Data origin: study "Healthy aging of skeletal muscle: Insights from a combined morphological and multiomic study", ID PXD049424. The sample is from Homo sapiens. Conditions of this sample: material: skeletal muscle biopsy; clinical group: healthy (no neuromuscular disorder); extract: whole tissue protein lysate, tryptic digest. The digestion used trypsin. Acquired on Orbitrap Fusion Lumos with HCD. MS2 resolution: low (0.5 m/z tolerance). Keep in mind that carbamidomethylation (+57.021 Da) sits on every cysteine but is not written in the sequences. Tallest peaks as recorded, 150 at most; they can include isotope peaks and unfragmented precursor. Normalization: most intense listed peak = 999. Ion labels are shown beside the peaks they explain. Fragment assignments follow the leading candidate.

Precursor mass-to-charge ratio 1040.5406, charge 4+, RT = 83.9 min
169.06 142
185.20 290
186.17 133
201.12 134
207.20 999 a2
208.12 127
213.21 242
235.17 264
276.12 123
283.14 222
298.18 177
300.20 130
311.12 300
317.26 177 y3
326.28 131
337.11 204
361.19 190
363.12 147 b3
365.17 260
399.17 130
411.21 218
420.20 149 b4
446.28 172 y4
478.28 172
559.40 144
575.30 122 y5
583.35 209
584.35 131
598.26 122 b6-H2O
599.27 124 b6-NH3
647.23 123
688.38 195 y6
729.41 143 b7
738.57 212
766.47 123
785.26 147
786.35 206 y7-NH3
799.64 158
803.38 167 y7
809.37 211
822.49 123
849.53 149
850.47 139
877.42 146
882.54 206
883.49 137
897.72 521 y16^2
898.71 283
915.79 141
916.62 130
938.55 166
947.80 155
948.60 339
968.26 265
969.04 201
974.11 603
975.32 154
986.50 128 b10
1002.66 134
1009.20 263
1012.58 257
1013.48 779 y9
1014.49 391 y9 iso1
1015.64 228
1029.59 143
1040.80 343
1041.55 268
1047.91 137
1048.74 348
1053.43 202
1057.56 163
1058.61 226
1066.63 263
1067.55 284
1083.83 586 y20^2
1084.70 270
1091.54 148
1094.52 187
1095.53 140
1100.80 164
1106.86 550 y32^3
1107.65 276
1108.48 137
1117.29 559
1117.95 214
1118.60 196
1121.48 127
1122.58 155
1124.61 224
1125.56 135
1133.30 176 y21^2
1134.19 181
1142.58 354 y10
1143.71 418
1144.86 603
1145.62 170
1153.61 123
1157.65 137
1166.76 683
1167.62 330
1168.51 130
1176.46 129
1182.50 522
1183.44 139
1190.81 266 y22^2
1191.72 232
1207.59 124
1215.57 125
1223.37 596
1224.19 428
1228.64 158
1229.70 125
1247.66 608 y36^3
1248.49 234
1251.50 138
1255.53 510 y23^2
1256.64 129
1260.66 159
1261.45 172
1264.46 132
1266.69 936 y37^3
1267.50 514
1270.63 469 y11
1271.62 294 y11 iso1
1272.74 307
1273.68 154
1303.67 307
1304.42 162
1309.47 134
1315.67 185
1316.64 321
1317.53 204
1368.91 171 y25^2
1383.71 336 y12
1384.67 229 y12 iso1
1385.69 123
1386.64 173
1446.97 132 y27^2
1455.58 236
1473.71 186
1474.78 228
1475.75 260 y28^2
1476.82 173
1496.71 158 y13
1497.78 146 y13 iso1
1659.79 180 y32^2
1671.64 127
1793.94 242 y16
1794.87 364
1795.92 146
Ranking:
1. SFQGPVLIGSSHGGVNIEDVAAE[Methyl]SPEAIIKEPIDIEEGIK 80%
2. SFQGPVLIGSSHGGVNIEDVAAESPE[Methyl]AIIKEPIDIEEGIK 5%
Positional isomers that this scan does not fully resolve.
Protein match: Succinate--CoA ligase [ADP-forming] subunit beta, mitochondrial (SUCLA2, Q9P2R7)
Residues: 176-215
Measured neutral mass: 4158.133 Da